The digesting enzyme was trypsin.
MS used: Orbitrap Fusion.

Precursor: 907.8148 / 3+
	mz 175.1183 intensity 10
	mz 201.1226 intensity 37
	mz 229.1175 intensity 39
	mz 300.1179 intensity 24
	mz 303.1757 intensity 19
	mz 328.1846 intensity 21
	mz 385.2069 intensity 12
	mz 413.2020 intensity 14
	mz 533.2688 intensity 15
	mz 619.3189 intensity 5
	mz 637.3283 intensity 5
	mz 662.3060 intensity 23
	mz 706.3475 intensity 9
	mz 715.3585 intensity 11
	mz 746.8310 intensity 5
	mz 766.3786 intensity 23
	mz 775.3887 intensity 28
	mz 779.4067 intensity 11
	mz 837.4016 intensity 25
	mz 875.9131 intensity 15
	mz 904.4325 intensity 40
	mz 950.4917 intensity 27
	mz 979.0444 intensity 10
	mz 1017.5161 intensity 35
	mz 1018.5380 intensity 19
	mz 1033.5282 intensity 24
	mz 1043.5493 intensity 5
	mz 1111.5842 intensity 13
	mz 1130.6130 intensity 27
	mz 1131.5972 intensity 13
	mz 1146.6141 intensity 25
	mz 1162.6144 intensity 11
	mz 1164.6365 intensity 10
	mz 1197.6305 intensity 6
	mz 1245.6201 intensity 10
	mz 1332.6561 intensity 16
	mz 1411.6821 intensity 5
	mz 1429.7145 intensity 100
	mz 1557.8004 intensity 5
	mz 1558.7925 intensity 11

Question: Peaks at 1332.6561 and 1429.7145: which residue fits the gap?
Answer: Gap of 97.0584 observed, consistent with residue mass 97.0528 for proline (P).

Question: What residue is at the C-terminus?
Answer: It is arginine (R).

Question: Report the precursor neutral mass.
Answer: Computed: 2720.423 Da. Method: (m/z − 1.00728) × 3.

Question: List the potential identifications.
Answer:
#1 DLVATHEALTLKPSDILEIETEQR	firm, 99%

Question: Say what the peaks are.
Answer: 1429.7145: y12; 904.4325: y7; 229.1175: b2; 201.1226: a2; 1017.5161: y8; 775.3887: y6; 950.4917: b9; 1130.6130: y9; 837.4016: b8; 1146.6141: b11-H2O; 300.1179: int. PSD; 1033.5282: b10-H2O; 662.3060: y5; 766.3786: b7; 328.1846: b3; 303.1757: y2; 1332.6561: y11; 533.2688: y4; 413.2020: int. PSDI; 1111.5842: y19++; 779.4067: y13++; 715.3585: y12++; 1245.6201: y10; 1164.6365: b11; 175.1183: y1; 706.3475: y12-H2O++; 1197.6305: y21++; 619.3189: b6-H2O; 637.3283: b6; 1557.8004: y13; 1411.6821: y12-H2O

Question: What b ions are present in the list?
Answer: b2, b3, b6, b7, b8, b9 and b11.

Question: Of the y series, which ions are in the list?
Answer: y1, y2, y4, y5, y6, y7, y8, y9, y10, y11, y12, y13, y19 and y21.

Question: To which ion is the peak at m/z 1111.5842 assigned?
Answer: Assignment for m/z 1111.5842: y19++, i.e. the last 19 residues (HEALTLKPSDILEIETEQR), charge 2+.

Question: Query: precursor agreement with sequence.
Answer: The m/z calculates to 907.8150, so the error is -0.2 ppm.